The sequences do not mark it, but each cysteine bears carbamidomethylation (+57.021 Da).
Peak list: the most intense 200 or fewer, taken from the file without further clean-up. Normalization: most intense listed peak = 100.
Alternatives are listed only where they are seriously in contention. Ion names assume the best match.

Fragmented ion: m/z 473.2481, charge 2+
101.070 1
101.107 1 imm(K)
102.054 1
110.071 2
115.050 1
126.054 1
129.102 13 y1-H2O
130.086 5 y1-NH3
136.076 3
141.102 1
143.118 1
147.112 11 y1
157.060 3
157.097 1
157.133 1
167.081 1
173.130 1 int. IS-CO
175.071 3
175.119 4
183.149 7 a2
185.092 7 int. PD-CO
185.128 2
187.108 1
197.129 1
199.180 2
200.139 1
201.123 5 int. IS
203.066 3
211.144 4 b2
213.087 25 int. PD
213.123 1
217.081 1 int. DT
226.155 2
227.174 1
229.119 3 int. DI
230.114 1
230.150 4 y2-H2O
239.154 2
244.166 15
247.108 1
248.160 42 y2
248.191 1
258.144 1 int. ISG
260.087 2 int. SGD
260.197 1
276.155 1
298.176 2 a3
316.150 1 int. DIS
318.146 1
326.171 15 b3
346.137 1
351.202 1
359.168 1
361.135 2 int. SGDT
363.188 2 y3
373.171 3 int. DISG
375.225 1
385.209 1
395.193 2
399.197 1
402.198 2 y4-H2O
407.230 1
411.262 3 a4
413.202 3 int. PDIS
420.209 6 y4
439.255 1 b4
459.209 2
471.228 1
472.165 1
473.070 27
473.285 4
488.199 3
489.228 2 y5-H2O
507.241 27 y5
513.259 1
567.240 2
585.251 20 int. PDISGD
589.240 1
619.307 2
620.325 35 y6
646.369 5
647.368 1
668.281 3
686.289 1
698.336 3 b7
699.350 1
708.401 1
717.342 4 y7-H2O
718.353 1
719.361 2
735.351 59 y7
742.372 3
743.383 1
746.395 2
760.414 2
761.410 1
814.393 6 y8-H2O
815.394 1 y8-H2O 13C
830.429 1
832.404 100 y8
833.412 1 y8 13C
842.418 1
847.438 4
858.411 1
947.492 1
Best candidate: LPDISGDTK
Assignment confidence: 0.99
Mass error: +0.2 ppm
Share of listed intensity explained: 75%
Bond coverage: 8 of 8
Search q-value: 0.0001

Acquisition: Experimental condition: organism: Cuerna striata; material: spermatostyles (pooled from several males); extract: SDS-PAGE gel slice, in-gel tryptic digest; fraction: gel slice 3. The digesting enzyme was trypsin. Acquisition instrument: Orbitrap Fusion Lumos.